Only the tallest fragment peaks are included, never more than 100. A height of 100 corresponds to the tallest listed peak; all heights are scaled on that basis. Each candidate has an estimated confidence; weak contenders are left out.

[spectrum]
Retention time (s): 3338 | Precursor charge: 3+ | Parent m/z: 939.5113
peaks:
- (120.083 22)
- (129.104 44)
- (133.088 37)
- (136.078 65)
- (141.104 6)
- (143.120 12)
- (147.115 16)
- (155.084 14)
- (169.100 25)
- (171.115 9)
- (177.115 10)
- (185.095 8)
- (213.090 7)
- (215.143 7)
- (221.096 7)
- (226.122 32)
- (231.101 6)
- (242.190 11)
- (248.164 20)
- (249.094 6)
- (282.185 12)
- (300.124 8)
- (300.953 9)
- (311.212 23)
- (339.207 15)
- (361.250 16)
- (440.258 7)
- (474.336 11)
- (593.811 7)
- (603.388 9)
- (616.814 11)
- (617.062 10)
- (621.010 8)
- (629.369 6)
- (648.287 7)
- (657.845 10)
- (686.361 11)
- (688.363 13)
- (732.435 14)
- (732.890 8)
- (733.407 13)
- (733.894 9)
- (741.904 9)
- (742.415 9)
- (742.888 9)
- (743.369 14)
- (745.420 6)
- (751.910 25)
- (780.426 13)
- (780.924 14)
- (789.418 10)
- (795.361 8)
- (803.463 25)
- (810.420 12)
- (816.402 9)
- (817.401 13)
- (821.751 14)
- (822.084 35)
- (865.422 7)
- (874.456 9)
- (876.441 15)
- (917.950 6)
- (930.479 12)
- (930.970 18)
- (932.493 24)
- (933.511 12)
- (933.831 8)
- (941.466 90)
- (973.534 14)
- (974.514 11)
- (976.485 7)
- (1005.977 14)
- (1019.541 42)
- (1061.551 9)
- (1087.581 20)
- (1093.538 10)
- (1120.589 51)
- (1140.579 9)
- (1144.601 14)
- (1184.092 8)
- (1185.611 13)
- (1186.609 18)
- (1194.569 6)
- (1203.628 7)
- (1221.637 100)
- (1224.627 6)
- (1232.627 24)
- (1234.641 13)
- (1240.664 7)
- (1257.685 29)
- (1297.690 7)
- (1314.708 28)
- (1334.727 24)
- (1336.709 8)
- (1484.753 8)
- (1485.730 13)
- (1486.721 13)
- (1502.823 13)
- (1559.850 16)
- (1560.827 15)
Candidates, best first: {"LKSVSETEVNGLGPAITTSEAEELLTK": 0.99}
Mods: none; Molecular formula: C121H206N30O46; Calculated mass: 2815.4702 Da; Precursor error: +14.8 ppm; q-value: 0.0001; Taxon: Carnobacterium divergens
Marked peaks: y1 147.12, y2 248.16, y3 361.25, y4 474.34, y7 803.46, y9 1019.54, y10 1120.59, y11 1221.64, y12 1334.73, y14 1502.82, y14^2 751.91, y15 1559.85, y15^2 780.43, b2 242.19, b7 745.42, b8 874.46, b9 973.53, b10 1087.58, b11 1144.60, b12 1257.69, b13 1314.71, b15^2 741.90, y1-H2O 129.10, y11-H2O 1203.63, y23-NH3^2 1186.61, b3-H2O 311.21, b12-NH3 1240.66, b13-NH3 1297.69, p-H2O^3 933.51, p-NH3^3 933.83, GPA internal 226.12, PAI internal 282.19, LGPA internal 339.21, y15^2+i 780.92

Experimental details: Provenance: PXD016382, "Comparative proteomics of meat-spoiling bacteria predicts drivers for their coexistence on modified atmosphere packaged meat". Sample details: material: bacterial cells; medium: meat simulation medium; time: exponential growth phase. Proteolytic enzyme: trypsin. Instrument: Q Exactive HF-X, HCD.